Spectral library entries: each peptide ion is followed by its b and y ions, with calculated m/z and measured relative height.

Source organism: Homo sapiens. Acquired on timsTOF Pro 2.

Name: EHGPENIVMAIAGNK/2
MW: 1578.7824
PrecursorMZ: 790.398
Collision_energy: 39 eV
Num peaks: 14
267.109 71 b2
318.177 90 y3
389.214 87 y4
502.298 38 y5
550.226 93 b5
704.376 70 y7
777.353 92 b7
803.444 67 y8
916.528 60 y9
1030.571 58 y10
1078.499 100 b10
1191.583 50 b11
1256.667 76 y12
1313.688 33 y13

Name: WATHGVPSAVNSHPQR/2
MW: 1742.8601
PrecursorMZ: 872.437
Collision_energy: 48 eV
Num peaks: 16
400.230 44 y3
496.230 48 b4
537.289 44 y4
553.252 53 b5
624.321 73 y5
652.320 100 b6
738.364 34 y6
749.373 61 b7
837.433 49 y7
908.470 29 y8
995.502 27 y9
1092.554 99 y10
1191.623 31 y11
1207.585 36 b12
1248.644 48 y12
1385.703 18 y13

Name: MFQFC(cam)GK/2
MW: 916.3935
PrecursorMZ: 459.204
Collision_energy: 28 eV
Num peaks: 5
364.165 74 y3
407.175 94 b3
511.233 42 y4
639.292 58 y5
786.360 100 y6

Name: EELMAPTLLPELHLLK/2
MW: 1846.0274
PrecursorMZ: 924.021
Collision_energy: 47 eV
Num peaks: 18
259.092 14 b2
372.177 44 b3
373.281 45 y3
503.217 17 b4
510.340 21 y4
574.254 24 b5
623.424 22 y5
671.307 15 b6
752.466 21 y6
772.355 28 b7
849.519 100 y7
885.439 17 b8
962.603 13 y8
1075.687 10 y9
1176.735 11 y10
1273.788 34 y11
1344.825 10 y12
1475.865 11 y13

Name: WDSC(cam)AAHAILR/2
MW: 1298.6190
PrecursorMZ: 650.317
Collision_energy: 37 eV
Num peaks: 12
288.203 52 y2
302.114 36 b2
389.146 100 b3
472.324 66 y4
609.383 85 y5
620.213 58 b5
680.420 61 y6
751.457 71 y7
911.488 39 y8
998.520 66 y9
1012.431 82 b9
1113.547 32 y10

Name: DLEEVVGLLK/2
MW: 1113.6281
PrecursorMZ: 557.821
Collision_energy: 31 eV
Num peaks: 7
358.161 97 b3
373.281 71 y3
430.302 100 y4
529.371 100 y5
628.439 68 y6
757.482 86 y7
886.524 90 y8

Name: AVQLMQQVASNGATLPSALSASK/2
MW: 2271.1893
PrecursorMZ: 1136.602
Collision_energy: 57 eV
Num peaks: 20
299.171 53 b3
305.182 55 y3
412.255 100 b4
505.298 48 y5
543.296 74 b5
576.335 55 y6
671.354 24 b6
760.420 48 y8
799.413 52 b7
873.504 60 y9
898.482 24 b8
969.519 39 b9
974.552 74 y10
1045.589 36 y11
1056.551 20 b10
1102.610 53 y12
1216.653 29 y13
1303.685 60 y14
1374.722 56 y15
1473.791 23 y16

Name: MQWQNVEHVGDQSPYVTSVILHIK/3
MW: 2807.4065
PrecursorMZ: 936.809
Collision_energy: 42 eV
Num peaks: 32
260.106 75 b2
397.256 66 y3
405.266 82 y7++
446.186 60 b3
505.324 66 y9++
510.340 74 y4
574.244 91 b4
623.424 66 y5
635.382 39 y11++
678.898 100 y12++
688.287 72 b5
722.492 92 y6
742.927 66 y13++
770.336 26 b13++
787.356 77 b6
809.524 64 y7
818.862 85 b14++
828.951 19 y15++
910.572 62 y8
1000.452 71 b17++
1009.640 28 y9
1053.457 62 b8
1061.071 67 y19++
1118.092 70 y20++
1172.704 23 y10
1206.586 58 b21++
1269.757 55 y11
1275.161 79 y22++
1339.190 62 y23++
1356.789 54 y12
1452.632 58 b12
1539.665 56 b13

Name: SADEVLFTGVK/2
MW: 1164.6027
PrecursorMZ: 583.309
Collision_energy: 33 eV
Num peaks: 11
274.103 48 b3
403.146 27 b4
404.250 89 y4
502.214 47 b5
551.319 100 y5
664.403 95 y6
762.367 23 b7
763.471 42 y7
892.514 37 y8
1007.541 100 y9
1078.578 43 y10

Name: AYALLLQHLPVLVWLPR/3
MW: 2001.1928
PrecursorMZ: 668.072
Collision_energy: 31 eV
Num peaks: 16
306.145 44 b3
419.229 69 b4
490.308 100 y8++
532.313 44 b5
571.335 57 y4
610.364 48 b11++
670.404 69 y5
735.951 49 y12++
783.488 38 y6
792.493 47 y13++
849.035 73 y14++
884.553 54 y15++
910.515 33 b8
979.609 10 y8
1023.599 12 b9
1229.752 42 y10

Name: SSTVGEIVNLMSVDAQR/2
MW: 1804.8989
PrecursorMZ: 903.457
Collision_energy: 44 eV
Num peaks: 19
276.119 40 b3
374.215 28 y3
375.187 31 b4
432.209 29 b5
489.242 57 y4
561.251 42 b6
588.310 42 y5
674.336 36 b7
675.342 100 y6
773.404 41 b8
806.383 64 y7
887.447 16 b9
919.467 36 y8
1000.531 7 b10
1033.510 34 y9
1132.578 58 y10
1245.662 18 y11
1431.726 21 y13
1432.699 20 b14

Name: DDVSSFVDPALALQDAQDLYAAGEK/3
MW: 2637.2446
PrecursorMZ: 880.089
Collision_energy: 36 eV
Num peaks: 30
276.155 22 y2
330.130 81 b3
333.177 51 y3
404.214 29 y4
417.162 75 b4
475.251 54 y5
504.194 82 b5
638.314 49 y6
651.262 48 b6
654.807 33 y12++
711.349 61 y13++
746.868 100 y14++
750.330 50 b7
751.398 37 y7
865.357 40 b8
866.425 40 y8
887.455 70 y17++
944.968 70 y18++
994.484 49 y9
994.502 46 y19++
1033.447 21 b10
1065.521 28 y10
1068.036 29 y20++
1111.552 51 y21++
1146.531 25 b11
1180.548 35 y11
1217.568 28 b12
1308.607 33 y12
1330.652 23 b13
1421.691 28 y13

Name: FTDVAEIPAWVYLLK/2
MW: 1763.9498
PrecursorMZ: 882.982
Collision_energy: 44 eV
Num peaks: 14
364.150 36 b3
373.281 53 y3
463.219 56 b4
534.256 33 b5
536.344 73 y4
635.413 35 y5
663.298 100 b6
776.383 6 b7
821.492 38 y6
989.582 86 y8
1102.666 58 y9
1231.708 30 y10
1302.746 44 y11
1401.814 37 y12